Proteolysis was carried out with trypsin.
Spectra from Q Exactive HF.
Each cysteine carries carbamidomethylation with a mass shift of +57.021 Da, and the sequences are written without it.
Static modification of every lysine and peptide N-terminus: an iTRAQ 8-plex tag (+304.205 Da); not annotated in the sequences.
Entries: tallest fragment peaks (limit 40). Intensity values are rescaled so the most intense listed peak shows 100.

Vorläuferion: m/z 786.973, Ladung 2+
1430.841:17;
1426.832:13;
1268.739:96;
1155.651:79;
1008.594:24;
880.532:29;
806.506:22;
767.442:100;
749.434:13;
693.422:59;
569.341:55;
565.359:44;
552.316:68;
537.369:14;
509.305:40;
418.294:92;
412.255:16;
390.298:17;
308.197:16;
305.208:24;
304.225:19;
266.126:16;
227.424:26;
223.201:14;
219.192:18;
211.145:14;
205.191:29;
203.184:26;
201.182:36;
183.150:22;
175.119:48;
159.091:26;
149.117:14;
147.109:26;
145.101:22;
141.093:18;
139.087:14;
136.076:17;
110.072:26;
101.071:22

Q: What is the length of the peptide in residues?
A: Residues: 11.

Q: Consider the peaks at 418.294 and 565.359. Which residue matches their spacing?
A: The match is phenylalanine (F): gap 147.065, residue mass 147.068.

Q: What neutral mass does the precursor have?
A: It is 1571.931 Da, since (m/z − 1.00728) × 2 gives that value.

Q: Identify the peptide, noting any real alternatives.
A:
  LFQLPTPPLSR (0.99)

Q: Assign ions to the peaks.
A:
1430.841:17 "?";
1426.832:13 "?";
1268.739:96 "?";
1155.651:79 "y10";
1008.594:24 "y9";
880.532:29 "y8";
806.506:22 "b4";
767.442:100 "y7";
749.434:13 "y7-H2O";
693.422:59 "b3";
569.341:55 "y5";
565.359:44 "b2";
552.316:68 "y5-NH3";
537.369:14 "a2";
509.305:40 "?";
418.294:92 "b1";
412.255:16 "?";
390.298:17 "a1";
308.197:16 "internal-PPL";
305.208:24 "?";
304.225:19 "?";
266.126:16 "?";
227.424:26 "?";
223.201:14 "?";
219.192:18 "?";
211.145:14 "internal-LP";
205.191:29 "?";
203.184:26 "?";
201.182:36 "?";
183.150:22 "internal-LP-CO";
175.119:48 "y1";
159.091:26 "?";
149.117:14 "?";
147.109:26 "?";
145.101:22 "?";
141.093:18 "?";
139.087:14 "?";
136.076:17 "?";
110.072:26 "?";
101.071:22 "imm. Q"

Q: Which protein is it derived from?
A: Choline/ethanolaminephosphotransferase 1 (CEPT1, A0A452FQS7), residues 35 to 45; the same sequence is also encoded elsewhere (other genes: 2).